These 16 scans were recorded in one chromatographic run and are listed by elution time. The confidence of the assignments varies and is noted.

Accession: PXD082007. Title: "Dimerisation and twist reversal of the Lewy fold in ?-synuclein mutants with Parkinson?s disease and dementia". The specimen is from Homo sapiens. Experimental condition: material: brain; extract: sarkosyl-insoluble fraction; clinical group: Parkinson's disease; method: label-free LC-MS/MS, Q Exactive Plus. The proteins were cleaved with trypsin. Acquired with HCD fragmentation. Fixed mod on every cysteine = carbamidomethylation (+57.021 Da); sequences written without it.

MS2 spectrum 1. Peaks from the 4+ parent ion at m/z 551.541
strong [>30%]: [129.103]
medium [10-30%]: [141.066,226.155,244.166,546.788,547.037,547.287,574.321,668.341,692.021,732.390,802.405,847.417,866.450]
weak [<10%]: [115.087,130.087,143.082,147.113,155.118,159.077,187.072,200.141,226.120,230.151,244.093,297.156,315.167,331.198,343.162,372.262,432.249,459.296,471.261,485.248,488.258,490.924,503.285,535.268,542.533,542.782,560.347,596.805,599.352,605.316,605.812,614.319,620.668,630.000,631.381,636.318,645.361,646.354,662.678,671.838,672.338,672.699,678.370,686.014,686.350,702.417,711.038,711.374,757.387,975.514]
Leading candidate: KADGVKPQTNSTKN[+0.9840]SAAATSPK with an M+1 precursor (0.90)
Interpreted peaks: 115.087 (internal-AA-CO); 129.103 (y1-H2O); 130.087 (y1-NH3); 141.066 (internal-SA-H2O); 143.082 (internal-AA); 147.113 (y1); 159.077 (internal-SA); 187.072 (internal-AD); 200.141 (b2); 226.120 (internal-PQ); 226.155 (y2-H2O); 230.151 (internal-TK); 244.093 (internal-ADG); 244.166 (y2); 297.156 (b3-H2O); 315.167 (b3); 331.198 (y3); 343.162 (internal-ADGV); 432.249 (y4); 471.261 (b5); 488.258 (y10++); 490.924 (b14+++); 503.285 (y5); 535.268 (y16+++); 546.788 (p-H2O++++); 547.037 (p-NH3++++); 547.287 (p-NH3++++ M+1); 574.321 (y6); 599.352 (b6); 605.316 (b12-H2O++); 605.812 (b12-NH3++); 614.319 (b12++); 630.000 (y19+++); 645.361 (y7); 668.341 (y20+++); 678.370 (b13++); 686.014 (b21+++); 686.350 (b21+++ M+1); 692.021 (y21+++); 732.390 (y8); 802.405 (y16++); 847.417 (y9); 866.450 (y17++); 975.514 (y10)

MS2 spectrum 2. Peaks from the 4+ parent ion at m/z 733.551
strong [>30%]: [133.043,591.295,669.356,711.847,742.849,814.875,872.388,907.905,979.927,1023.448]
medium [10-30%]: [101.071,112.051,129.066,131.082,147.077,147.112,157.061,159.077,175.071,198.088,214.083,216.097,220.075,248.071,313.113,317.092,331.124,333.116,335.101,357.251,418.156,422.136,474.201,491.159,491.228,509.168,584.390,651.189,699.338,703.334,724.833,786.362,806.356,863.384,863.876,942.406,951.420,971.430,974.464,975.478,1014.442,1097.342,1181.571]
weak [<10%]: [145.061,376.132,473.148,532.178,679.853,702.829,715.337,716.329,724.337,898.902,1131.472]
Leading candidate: SSCSSCSQSGSADGSSTN[+0.9840]GCNHERAPLK with an M+2 precursor (0.90)
Interpreted peaks: 101.071 (immonium Q); 131.082 (internal-SA-CO); 133.043 (immonium C(cam)); 145.061 (internal-SG); 147.077 (a2); 147.112 (y1); 157.061 (b2-H2O); 159.077 (internal-SA); 175.071 (b2); 198.088 (internal-SQ-H2O); 216.097 (internal-SQ); 220.075 (internal-SC-CO); 248.071 (internal-SC); 317.092 (b3-H2O); 331.124 (internal-GSAD); 335.101 (b3); 357.251 (y3); 422.136 (b4); 491.159 (b5-H2O); 509.168 (b5); 584.390 (y5); 591.295 (y10++); 651.189 (b6-H2O); 699.338 (y12++); 742.849 (y13++); 786.362 (y14++); 806.356 (y15-NH3++); 814.875 (y15++); 863.384 (y16-H2O++); 863.876 (y16-NH3++); 872.388 (y16++); 898.902 (y17-H2O++); 907.905 (y17++); 942.406 (y18-H2O++); 951.420 (y18++); 971.430 (y19-NH3++); 979.927 (y19++); 1014.442 (y20-H2O++); 1023.448 (y20++); 1181.571 (y10)

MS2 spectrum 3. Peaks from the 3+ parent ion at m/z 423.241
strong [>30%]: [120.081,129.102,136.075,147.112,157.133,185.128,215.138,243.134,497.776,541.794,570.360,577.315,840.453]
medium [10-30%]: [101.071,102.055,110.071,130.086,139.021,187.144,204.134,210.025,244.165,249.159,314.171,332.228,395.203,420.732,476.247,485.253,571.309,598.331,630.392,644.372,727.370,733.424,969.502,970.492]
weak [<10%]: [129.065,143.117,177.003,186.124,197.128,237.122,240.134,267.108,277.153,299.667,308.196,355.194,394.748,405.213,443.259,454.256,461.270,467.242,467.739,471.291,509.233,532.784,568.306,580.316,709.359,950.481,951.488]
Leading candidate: LALELEHEKGK with an M+1 precursor (0.99)
Interpreted peaks: 102.055 (immonium E); 110.071 (immonium H); 129.102 (y1-H2O); 130.086 (y1-NH3); 147.112 (y1); 157.133 (a2); 185.128 (b2); 186.124 (y2-H2O); 204.134 (y2); 215.138 (internal-LE-CO); 243.134 (internal-LE); 267.108 (internal-EH); 299.667 (y5++); 314.171 (internal-ALE); 332.228 (y3); 395.203 (internal-HEK); 420.732 (y7++); 443.259 (y4-H2O); 461.270 (y4); 476.247 (y8-H2O++); 485.253 (y8++); 509.233 (internal-ELEH); 532.784 (y9-H2O++); 541.794 (y9++); 568.306 (y10-H2O++); 577.315 (y10++); 580.316 (y5-H2O); 598.331 (y5); 709.359 (y6-H2O); 727.370 (y6); 840.453 (y7); 951.488 (y8-H2O); 969.502 (y8)

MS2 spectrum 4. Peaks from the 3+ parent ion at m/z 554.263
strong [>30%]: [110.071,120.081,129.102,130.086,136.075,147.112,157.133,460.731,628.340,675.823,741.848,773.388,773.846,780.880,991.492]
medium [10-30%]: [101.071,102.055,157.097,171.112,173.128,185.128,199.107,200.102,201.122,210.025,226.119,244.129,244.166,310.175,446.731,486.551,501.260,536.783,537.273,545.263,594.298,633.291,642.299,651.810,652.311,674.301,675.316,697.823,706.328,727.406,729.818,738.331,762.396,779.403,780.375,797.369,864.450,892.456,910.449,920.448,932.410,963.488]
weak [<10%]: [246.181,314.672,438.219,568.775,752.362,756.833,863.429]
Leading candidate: IAQEEYM[+15.9949]FQRNSK with an M+1 precursor (0.99)
Interpreted peaks: 101.071 (immonium Q); 102.055 (immonium E); 120.081 (immonium F); 129.102 (y1-H2O); 130.086 (y1-NH3); 136.075 (immonium Y); 147.112 (y1); 157.133 (a2); 185.128 (b2); 545.263 (y8++); 642.299 (y10-CH4SO++); 674.301 (y10++); 706.328 (y11-CH4SO++); 729.818 (y11-NH3++); 738.331 (y11++); 741.848 (y12-CH4SO++); 773.846 (y12++)

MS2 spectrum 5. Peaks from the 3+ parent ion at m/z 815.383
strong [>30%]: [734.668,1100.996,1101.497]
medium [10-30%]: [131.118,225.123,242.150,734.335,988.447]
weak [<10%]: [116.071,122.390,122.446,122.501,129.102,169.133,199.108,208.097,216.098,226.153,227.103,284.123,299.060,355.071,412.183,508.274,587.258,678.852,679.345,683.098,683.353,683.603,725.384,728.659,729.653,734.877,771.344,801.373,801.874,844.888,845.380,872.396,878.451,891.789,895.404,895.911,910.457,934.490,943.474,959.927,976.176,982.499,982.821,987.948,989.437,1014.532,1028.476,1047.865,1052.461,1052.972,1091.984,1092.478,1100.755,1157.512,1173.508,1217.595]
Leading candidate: LQPEGQTSGSSRADGVSVRTYSC with an M+2 precursor (0.85); or something unlisted (0.15)
Interpreted peaks: 225.123 (b2-NH3); 242.150 (b2); 284.123 (internal-PEG); 412.183 (internal-QPEG); 734.335 (y21+++); 734.668 (y21+++ M+1); 801.373 (y15++); 801.874 (y15++ M+1); 844.888 (y16++); 872.396 (y7); 895.404 (y17++); 895.911 (y17++ M+1); 987.948 (y19++); 988.447 (y19++ M+1); 1028.476 (y9); 1052.461 (y20++); 1091.984 (y21-H2O++); 1092.478 (y21-NH3++); 1100.996 (y21++); 1101.497 (y21++ M+1)

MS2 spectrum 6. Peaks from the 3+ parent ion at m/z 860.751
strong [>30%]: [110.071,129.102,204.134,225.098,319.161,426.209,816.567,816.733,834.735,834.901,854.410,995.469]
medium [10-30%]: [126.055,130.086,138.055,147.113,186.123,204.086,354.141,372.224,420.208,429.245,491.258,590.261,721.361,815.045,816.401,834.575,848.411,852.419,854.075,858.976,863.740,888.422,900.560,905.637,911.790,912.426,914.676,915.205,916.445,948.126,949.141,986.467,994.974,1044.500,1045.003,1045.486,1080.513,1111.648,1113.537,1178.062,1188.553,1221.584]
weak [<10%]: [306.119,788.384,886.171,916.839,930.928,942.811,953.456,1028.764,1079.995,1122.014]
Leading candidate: HSEHVWVEVVRDGEAEEVATN[+0.9840]GK with an M+2 precursor (0.75); or something unlisted (0.25)
Interpreted peaks: 110.071 (immonium H); 129.102 (y1-H2O); 130.086 (y1-NH3); 147.113 (y1); 186.123 (y2-H2O); 204.134 (y2); 225.098 (b2); 319.161 (y3); 354.141 (b3); 420.208 (y4); 590.261 (b5); 848.411 (y8); 852.419 (y16++); 854.075 (p-H2O+++); 854.410 (p-NH3+++); 986.467 (b8-H2O); 994.974 (b17++); 995.469 (b17++ M+1); 1044.500 (b18++); 1045.003 (b18++ M+1); 1079.995 (b19++); 1122.014 (b20-NH3++)

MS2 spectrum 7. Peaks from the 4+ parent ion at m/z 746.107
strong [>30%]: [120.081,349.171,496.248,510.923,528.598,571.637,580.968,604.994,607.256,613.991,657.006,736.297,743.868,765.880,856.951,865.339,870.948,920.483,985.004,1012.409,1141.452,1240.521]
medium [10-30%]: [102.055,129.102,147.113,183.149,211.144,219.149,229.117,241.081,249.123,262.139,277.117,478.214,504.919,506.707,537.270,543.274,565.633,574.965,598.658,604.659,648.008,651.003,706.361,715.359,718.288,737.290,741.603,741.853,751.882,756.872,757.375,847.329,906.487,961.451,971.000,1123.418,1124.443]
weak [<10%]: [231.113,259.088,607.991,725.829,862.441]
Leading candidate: VFYREGAQANRHTPLVEFEEEESDK with an M+1 precursor (0.99)
Interpreted peaks: 102.055 (immonium E); 120.081 (immonium F); 129.102 (y1-H2O); 147.113 (y1); 183.149 (internal-PL-CO); 211.144 (internal-PL); 219.149 (a2); 229.117 (internal-VE); 249.123 (internal-EF-CO); 262.139 (y2); 277.117 (internal-EF); 349.171 (y3); 478.214 (y4); 506.707 (y8++); 510.923 (b13+++); 543.274 (b14+++); 580.968 (b15+++); 607.256 (y5); 613.991 (b16+++); 657.006 (b17+++); 715.359 (b12++); 718.288 (y6-H2O); 725.829 (y12++); 736.297 (y6); 741.603 (p-NH3++++); 741.853 (p-NH3++++ M+1); 756.872 (b13-H2O++); 757.375 (b13-H2O++ M+1); 765.880 (b13++); 847.329 (y7-H2O); 862.441 (b15-NH3++); 865.339 (y7); 870.948 (b15++); 920.483 (b16++); 985.004 (b17++); 1012.409 (y8); 1141.452 (y9); 1240.521 (y10)

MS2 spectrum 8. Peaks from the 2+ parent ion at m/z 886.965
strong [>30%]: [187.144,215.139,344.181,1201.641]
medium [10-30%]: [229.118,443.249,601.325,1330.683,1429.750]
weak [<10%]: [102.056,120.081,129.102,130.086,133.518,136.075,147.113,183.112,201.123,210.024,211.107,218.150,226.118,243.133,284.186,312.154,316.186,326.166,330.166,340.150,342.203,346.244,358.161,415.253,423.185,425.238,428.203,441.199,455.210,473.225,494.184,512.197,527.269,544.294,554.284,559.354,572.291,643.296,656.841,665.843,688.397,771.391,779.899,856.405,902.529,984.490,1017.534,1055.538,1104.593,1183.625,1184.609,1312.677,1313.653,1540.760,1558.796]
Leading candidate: TLEVEPSDTIENVKAK (0.99)
Interpreted peaks: 102.056 (immonium E); 129.102 (y1-H2O); 130.086 (y1-NH3); 147.113 (y1); 187.144 (a2); 201.123 (y2-NH3); 211.107 (internal-EV-H2O); 215.139 (b2); 218.150 (y2); 229.118 (internal-EV); 243.133 (internal-LE); 312.154 (internal-DTI-H2O); 316.186 (a3); 330.166 (internal-DTI); 340.150 (internal-EVE-H2O); 342.203 (internal-LEV); 344.181 (b3); 346.244 (y3); 358.161 (internal-EVE); 415.253 (a4); 425.238 (b4-H2O); 443.249 (b4); 455.210 (internal-EVEP); 544.294 (a5); 554.284 (b5-H2O); 559.354 (y5); 572.291 (b5); 601.325 (y11++); 643.296 (internal-PSDTIE); 656.841 (y12-H2O++); 665.843 (y12++); 688.397 (y6); 771.391 (y14-NH3++); 779.899 (y14++); 902.529 (y8); 1104.593 (y10); 1183.625 (y11-H2O); 1184.609 (y11-NH3); 1201.641 (y11); 1312.677 (y12-H2O); 1313.653 (y12-NH3); 1330.683 (y12); 1429.750 (y13); 1558.796 (y14)

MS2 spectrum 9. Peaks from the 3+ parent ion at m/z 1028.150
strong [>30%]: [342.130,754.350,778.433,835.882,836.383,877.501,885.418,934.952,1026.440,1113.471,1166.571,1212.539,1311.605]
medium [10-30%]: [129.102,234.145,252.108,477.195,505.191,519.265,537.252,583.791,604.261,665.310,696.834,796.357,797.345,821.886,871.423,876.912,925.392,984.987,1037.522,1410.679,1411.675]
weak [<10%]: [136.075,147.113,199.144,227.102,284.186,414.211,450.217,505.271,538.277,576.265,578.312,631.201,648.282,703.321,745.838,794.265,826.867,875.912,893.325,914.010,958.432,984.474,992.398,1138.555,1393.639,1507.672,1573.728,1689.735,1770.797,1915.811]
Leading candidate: NHARVTVVCEPEDYVVVSTEMQSSESK with an M+2 precursor (0.99)
Interpreted peaks: 129.102 (y1-H2O); 136.075 (immonium Y); 147.113 (y1); 199.144 (internal-VV); 227.102 (internal-EP); 234.145 (y2); 252.108 (b2); 342.130 (internal-PED); 450.217 (y4); 505.191 (internal-PEDY); 519.265 (b9++); 537.252 (y5); 578.312 (b5); 583.791 (b10++); 604.261 (internal-PEDYV); 648.282 (y6-NH3); 665.310 (y6); 696.834 (b12++); 745.838 (b13-NH3++); 754.350 (b13++); 778.433 (b7); 796.357 (y7); 826.867 (b14-H2O++); 835.882 (b14++); 836.383 (y15-NH3++); 876.912 (b15-NH3++); 877.501 (b8); 885.418 (b15++); 925.392 (y8); 934.952 (b16++); 984.474 (b17++); 1026.440 (y9); 1037.522 (b9); 1113.471 (y10); 1166.571 (b10); 1212.539 (y11); 1311.605 (y12); 1393.639 (y13-NH3); 1410.679 (y13); 1411.675 (y13 M+1); 1573.728 (y14)

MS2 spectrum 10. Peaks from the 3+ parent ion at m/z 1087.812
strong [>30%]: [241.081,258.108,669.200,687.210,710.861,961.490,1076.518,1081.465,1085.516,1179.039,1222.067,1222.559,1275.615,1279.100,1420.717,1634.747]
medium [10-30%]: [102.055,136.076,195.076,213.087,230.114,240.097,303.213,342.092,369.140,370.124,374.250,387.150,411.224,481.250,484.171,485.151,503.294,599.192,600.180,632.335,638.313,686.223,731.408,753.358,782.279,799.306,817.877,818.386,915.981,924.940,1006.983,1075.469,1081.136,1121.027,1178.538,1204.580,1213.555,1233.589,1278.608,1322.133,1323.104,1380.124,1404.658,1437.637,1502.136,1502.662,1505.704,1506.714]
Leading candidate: QEEDDSLSDAGTYTIETEAQDTEVEEARK with an M+2 precursor (0.99)
Interpreted peaks: 102.055 (immonium E); 136.076 (immonium Y); 230.114 (a2); 240.097 (b2-H2O); 241.081 (b2-NH3); 258.108 (b2); 303.213 (y2); 369.140 (b3-H2O); 370.124 (b3-NH3); 374.250 (y3); 387.150 (b3); 481.250 (y8++); 484.171 (b4-H2O); 485.151 (b4-NH3); 503.294 (y4); 599.192 (b5-H2O); 600.180 (b5-NH3); 632.335 (y5); 638.313 (y11++); 686.223 (b6-H2O); 687.210 (b6-NH3); 731.408 (y6); 753.358 (y13++); 799.306 (b7-H2O); 817.877 (y14++); 818.386 (y14++ M+1); 924.940 (y16++); 961.490 (y8); 1076.518 (y9); 1081.136 (p-H2O+++); 1081.465 (p-NH3+++); 1085.516 (y19++); 1121.027 (y20++); 1178.538 (y21++); 1179.039 (y21++ M+1); 1204.580 (y10); 1213.555 (y22-NH3++); 1222.067 (y22++); 1222.559 (y22++ M+1); 1275.615 (y11); 1278.608 (y23++); 1279.100 (y23++ M+1); 1404.658 (y12); 1505.704 (y13); 1506.714 (y13 M+1); 1634.747 (y14)

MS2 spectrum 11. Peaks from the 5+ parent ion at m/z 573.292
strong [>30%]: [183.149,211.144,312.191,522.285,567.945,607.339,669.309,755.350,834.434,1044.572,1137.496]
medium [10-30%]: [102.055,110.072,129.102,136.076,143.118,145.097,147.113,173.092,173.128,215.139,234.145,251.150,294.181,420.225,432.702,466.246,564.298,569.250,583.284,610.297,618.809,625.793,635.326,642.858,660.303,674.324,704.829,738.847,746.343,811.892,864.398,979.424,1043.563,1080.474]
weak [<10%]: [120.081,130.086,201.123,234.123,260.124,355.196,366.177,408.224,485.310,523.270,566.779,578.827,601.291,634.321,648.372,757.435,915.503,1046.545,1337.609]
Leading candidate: LHDFGYRGVSSQETAGIGASAHLVNFK with an M+1 precursor (0.99)
Interpreted peaks: 102.055 (immonium E); 110.072 (immonium H); 120.081 (immonium F); 129.102 (y1-H2O); 130.086 (y1-NH3); 136.076 (immonium Y); 147.113 (y1); 251.150 (b2); 294.181 (y2); 366.177 (b3); 408.224 (y3); 522.285 (y10++); 566.779 (b10++); 578.827 (y11++); 601.291 (b11-H2O++); 607.339 (y12++); 610.297 (b11++); 642.858 (y13++); 674.324 (b12++); 738.847 (b13++); 757.435 (y6); 915.503 (y8); 1043.563 (y10); 1044.572 (y10 M+1)

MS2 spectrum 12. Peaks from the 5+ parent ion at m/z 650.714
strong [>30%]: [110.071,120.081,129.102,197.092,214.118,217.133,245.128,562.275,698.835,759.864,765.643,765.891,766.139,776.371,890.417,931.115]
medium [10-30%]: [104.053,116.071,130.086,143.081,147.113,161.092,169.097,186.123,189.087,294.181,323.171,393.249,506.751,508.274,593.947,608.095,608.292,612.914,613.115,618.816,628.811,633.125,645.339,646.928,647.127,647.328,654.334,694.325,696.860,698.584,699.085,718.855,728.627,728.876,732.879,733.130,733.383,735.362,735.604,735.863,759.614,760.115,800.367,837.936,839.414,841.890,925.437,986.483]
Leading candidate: VNPFPKDRWNNTPMDEALHFGHHDVFK with an M+1 precursor (0.55); or VNPFPKDRWN[+0.9840]NTPMDEALHFGHHDVFK (0.25); or VNPFPKDRWNN[+0.9840]TPMDEALHFGHHDVFK (0.20)
Interpreted peaks (top candidate): 104.053 (immonium M); 110.071 (immonium H); 120.081 (immonium F); 129.102 (y1-H2O); 130.086 (y1-NH3); 147.113 (y1); 186.123 (a2); 197.092 (b2-NH3); 214.118 (b2); 294.181 (y2); 323.171 (y5++); 393.249 (y3); 508.274 (y4); 562.275 (y9++); 593.947 (y15+++); 618.816 (y10++); 645.339 (y5); 654.334 (y11++); 718.855 (y12++); 735.362 (b12++); 735.863 (b12++ M+1); 776.371 (y13++); 839.414 (y7); 841.890 (y14++); 890.417 (y15++); 931.115 (y23+++); 986.483 (y8)

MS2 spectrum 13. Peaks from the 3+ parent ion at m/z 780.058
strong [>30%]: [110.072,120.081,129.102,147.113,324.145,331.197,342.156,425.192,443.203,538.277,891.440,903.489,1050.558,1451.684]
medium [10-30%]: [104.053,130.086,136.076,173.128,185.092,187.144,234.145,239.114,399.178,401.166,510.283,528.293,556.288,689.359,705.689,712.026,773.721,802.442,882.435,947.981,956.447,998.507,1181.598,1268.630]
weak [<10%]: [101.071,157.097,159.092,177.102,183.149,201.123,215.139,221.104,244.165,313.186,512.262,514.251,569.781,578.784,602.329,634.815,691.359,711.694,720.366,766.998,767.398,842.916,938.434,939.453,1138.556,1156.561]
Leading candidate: GFHTIPSTDISMFTLSRDPSK with an M+1 precursor (0.99)
Interpreted peaks: 104.053 (immonium M); 110.072 (immonium H); 120.081 (immonium F); 129.102 (y1-H2O); 130.086 (y1-NH3); 147.113 (y1); 157.097 (y3-H2O++); 173.128 (internal-IS-CO); 177.102 (a2); 185.092 (internal-PS); 187.144 (internal-TI-CO); 201.123 (internal-IS); 215.139 (internal-TI); 221.104 (internal-HT-H2O); 234.145 (y2); 239.114 (internal-HT); 313.186 (y3-H2O); 324.145 (b3-H2O); 331.197 (y3); 342.156 (b3); 401.166 (internal-PSTD); 425.192 (b4-H2O); 443.203 (b4); 514.251 (internal-PSTDI); 528.293 (a5); 538.277 (b5-H2O); 556.288 (b5); 569.781 (b11-H2O++); 578.784 (b11++); 602.329 (y5); 634.815 (y11++); 689.359 (y6); 691.359 (y12++); 711.694 (y19+++); 712.026 (y19+++ M+1); 773.721 (p-H2O+++); 802.442 (y7); 842.916 (y15++); 882.435 (y16-H2O++); 891.440 (y16++); 903.489 (y8); 938.434 (b9-H2O); 947.981 (y17++); 956.447 (b9); 998.507 (y18++); 1050.558 (y9); 1138.556 (b11-H2O); 1156.561 (b11); 1181.598 (y10); 1268.630 (y11)

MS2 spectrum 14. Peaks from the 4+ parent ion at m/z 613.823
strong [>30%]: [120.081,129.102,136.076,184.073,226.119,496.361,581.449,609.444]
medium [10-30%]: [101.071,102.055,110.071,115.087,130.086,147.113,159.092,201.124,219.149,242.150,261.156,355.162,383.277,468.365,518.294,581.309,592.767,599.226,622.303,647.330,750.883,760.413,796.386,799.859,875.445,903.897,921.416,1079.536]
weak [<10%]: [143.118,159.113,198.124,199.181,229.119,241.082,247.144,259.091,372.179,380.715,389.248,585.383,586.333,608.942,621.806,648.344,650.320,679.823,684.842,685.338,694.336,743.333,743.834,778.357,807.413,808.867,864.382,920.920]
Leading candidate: RLLILPQEEDYGFDIEEKNK with an M+3 precursor (0.99)
Interpreted peaks: 101.071 (immonium Q); 102.055 (immonium E); 120.081 (immonium F); 129.102 (y1-H2O); 130.086 (y1-NH3); 136.076 (immonium Y); 147.113 (y1); 198.124 (internal-PQ-CO); 201.124 (internal-DI-CO); 226.119 (internal-PQ); 229.119 (internal-DI); 241.082 (internal-EE-H2O); 259.091 (internal-EE); 261.156 (y2); 355.162 (internal-PQE); 372.179 (internal-IEE); 380.715 (y6++); 383.277 (b3); 389.248 (y3); 468.365 (a4); 496.361 (b4); 518.294 (y4); 581.449 (a5); 609.444 (b5); 621.806 (y10++); 622.303 (y10++ M+1); 647.330 (y5); 743.834 (y12++); 760.413 (y6); 875.445 (y7); 920.920 (y15++); 921.416 (y15++ M+1); 1079.536 (y9)

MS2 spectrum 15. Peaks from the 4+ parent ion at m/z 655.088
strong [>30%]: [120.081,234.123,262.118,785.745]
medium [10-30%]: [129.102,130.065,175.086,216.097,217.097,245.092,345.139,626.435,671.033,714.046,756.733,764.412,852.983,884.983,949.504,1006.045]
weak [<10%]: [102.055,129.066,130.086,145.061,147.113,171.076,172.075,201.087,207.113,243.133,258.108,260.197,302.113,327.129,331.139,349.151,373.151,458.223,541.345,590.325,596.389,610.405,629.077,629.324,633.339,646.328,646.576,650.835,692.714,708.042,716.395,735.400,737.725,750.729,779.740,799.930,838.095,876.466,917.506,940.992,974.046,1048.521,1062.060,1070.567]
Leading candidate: NFSGAELEGLVRAAQSTAM[+15.9949]NRHIK with an M+1 precursor (0.90)
Interpreted peaks: 102.055 (immonium E); 120.081 (immonium F); 129.066 (internal-GA); 129.102 (y1-H2O); 130.086 (y1-NH3); 145.061 (internal-SG); 147.113 (y1); 201.087 (internal-AE); 216.097 (internal-QS); 234.123 (a2); 243.133 (internal-EL); 245.092 (b2-NH3); 258.108 (internal-GAE); 260.197 (y2); 262.118 (b2); 331.139 (b3-H2O); 345.139 (internal-SGAE); 349.151 (b3); 590.325 (y16+++); 633.339 (y17+++); 671.033 (y18+++); 714.046 (y19+++); 737.725 (y20+++); 756.733 (y21+++); 785.745 (y22+++); 799.930 (y14++); 852.983 (y16-CH4SO++); 876.466 (y16-NH3++); 884.983 (y16++); 917.506 (y17-CH4SO++); 940.992 (y17-NH3++); 949.504 (y17++); 974.046 (y18-CH4SO++); 1006.045 (y18++); 1062.060 (y19-NH3++); 1070.567 (y19++)

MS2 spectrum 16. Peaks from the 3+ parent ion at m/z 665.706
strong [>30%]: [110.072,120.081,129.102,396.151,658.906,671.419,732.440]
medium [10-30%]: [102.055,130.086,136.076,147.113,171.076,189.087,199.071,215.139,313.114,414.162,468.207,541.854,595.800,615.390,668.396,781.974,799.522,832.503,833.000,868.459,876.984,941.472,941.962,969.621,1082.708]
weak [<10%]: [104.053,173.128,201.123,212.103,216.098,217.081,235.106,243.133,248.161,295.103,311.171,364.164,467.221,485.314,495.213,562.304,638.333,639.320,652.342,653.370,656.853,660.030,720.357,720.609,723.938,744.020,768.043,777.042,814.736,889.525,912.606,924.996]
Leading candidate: ESNTVFSFLGLKPRLASK with an M+1 precursor (0.99)
Interpreted peaks: 102.055 (a1); 120.081 (immonium F); 129.102 (y1-H2O); 130.086 (y1-NH3); 147.113 (y1); 189.087 (a2); 199.071 (b2-H2O); 201.123 (y4-NH3++); 216.098 (internal-NT); 217.081 (b2); 235.106 (internal-FS); 313.114 (b3-H2O); 414.162 (b4-H2O); 485.314 (y9++); 541.854 (y10++); 615.390 (y11++); 658.906 (y12++); 671.419 (y6); 732.440 (y13++); 781.974 (y14++); 799.522 (y7); 832.503 (y15++); 833.000 (y15++ M+1); 889.525 (y16++); 912.606 (y8); 969.621 (y9); 1082.708 (y10)